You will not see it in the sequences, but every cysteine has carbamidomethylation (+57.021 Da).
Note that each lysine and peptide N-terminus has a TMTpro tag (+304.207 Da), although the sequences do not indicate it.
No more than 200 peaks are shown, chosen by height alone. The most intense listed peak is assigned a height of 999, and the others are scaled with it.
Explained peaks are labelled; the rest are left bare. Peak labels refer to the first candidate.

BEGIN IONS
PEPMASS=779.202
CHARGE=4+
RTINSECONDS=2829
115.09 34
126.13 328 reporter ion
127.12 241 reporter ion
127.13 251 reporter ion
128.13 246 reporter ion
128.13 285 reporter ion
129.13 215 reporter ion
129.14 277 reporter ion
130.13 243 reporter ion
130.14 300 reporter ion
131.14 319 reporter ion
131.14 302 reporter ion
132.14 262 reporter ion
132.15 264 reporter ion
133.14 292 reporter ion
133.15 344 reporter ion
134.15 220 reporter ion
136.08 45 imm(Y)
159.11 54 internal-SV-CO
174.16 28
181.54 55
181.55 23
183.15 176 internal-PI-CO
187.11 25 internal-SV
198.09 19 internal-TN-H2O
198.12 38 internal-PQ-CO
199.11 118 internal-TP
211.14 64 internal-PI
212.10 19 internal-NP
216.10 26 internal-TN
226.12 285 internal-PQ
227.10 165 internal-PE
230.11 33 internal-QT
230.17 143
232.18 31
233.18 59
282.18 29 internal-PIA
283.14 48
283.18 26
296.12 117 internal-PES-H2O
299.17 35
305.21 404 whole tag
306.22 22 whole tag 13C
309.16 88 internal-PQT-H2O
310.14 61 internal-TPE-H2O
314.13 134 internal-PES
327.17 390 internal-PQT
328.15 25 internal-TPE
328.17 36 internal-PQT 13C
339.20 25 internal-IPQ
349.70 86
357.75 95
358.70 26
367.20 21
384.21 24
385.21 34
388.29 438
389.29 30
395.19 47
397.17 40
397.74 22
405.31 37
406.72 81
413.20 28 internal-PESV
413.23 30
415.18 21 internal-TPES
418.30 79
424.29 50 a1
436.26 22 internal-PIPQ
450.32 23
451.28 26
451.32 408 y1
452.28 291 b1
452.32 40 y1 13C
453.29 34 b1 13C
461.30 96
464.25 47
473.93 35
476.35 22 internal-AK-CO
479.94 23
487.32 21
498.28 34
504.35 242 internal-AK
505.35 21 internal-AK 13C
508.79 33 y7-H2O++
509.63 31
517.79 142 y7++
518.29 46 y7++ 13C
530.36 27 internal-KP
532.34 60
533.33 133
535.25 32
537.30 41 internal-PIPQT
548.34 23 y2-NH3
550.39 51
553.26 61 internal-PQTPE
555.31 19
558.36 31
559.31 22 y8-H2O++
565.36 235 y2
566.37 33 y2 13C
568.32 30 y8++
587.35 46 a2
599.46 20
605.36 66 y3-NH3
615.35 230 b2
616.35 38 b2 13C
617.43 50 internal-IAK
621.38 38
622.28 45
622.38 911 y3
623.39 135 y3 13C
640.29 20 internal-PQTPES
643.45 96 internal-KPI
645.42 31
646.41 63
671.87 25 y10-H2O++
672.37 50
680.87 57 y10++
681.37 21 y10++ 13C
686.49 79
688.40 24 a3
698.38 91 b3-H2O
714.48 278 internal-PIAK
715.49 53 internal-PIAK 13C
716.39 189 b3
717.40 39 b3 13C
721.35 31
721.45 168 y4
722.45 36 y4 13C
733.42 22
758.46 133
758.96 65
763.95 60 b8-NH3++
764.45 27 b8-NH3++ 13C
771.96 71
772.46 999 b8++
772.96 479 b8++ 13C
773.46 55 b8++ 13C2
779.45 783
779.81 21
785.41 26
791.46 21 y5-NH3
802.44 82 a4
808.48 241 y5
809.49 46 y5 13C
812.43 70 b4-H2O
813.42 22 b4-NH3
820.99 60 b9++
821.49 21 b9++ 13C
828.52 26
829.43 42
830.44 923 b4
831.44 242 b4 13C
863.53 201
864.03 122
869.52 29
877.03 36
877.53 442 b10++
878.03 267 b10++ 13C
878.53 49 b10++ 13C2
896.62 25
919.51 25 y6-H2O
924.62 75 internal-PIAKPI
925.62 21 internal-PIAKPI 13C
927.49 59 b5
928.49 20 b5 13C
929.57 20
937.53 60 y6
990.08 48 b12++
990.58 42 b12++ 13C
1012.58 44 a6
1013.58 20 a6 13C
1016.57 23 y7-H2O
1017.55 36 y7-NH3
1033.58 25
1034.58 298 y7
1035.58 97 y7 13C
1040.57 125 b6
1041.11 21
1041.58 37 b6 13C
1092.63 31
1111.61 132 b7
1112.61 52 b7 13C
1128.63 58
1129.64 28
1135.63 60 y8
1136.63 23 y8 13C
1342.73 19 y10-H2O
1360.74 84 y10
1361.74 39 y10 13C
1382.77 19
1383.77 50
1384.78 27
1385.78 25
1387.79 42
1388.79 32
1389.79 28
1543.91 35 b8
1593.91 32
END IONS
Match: FYTNPIAKPIPQTPESVGNK (0.99)
Explained intensity: 78% | Backbone bonds with an ion: 18 of 19 | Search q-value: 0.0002 | Protein match: Nuclear pore complex protein Nup98-Nup96 (Nup98, Q6PFD9) | Location: 658-677 | Protein's organism: Mus musculus | Precursor neutral mass: 3112.779 Da

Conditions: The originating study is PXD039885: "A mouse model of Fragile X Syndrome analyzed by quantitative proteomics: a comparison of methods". Source species: Mus musculus. The study compares seven quantitative proteomics strategies (label-free DDA, BoxCar, DIA, and several TMTpro methods including MS2, SPS-MS3, real-time search and complementary ion quantification) on cerebellum from wild type and Fmr1 knockout mice, a model of Fragile X Syndrome. Four biological replicates per genotype, each pooled from three mice, were prepared. In TMT runs all samples of both genotypes are multiplexed in one run. Sample conditions: material: cerebellum; tmt mix: wild type and Fmr1 knockout. The protein sample was treated with trypsin for digestion. Instrument and fragmentation method: Orbitrap Eclipse, HCD.